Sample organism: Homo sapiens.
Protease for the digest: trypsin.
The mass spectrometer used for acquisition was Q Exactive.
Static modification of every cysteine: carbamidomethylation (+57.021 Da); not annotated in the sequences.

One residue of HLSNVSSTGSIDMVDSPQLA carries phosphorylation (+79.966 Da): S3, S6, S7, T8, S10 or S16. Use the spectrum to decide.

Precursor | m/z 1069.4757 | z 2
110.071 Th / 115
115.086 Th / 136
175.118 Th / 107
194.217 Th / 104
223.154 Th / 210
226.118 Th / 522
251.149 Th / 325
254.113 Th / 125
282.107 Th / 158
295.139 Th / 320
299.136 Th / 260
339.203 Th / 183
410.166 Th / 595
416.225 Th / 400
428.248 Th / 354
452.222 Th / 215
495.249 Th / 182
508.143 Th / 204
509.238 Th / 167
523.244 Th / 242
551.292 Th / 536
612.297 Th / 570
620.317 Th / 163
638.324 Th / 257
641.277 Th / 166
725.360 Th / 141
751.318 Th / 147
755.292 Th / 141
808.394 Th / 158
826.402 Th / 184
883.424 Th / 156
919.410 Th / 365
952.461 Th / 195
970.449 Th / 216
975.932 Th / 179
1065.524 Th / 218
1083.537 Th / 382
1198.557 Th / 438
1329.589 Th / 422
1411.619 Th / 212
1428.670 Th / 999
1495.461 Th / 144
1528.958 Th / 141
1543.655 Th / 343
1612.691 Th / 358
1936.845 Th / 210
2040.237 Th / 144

S16 bears the modification, and the peptide is HLSNVSSTGSIDMVDS(ph)PQLA. It is S16, and not S10, that fits b11 at 1083.537, b12 at 1198.557 and b14 at 1428.670. A modification at S16 accounts for b11 at 1083.537, b12 at 1198.557 and b14 at 1428.670, whereas one at T8 does not. b11 at 1083.537, b12 at 1198.557 and b14 at 1428.670 can be explained by S16 but not by S7.

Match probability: 0.99
Peak labels: H immonium = 110.071; a2 = 223.154; int(PQ) = 226.118; b2 = 251.149; int(PQL) = 339.203; y4 = 428.248; b4 = 452.222; int(DS(ph)PQ) = 508.143; b5 = 551.292; y6-98 = 612.297; b6-18 = 620.317; b6 = 638.324; b7 = 725.360; b8-18 = 808.394; b8 = 826.402; b9 = 883.424; b18-98^2 = 919.410; b10 = 970.449; b11-18 = 1065.524; b11 = 1083.537; b12 = 1198.557; b14 = 1428.670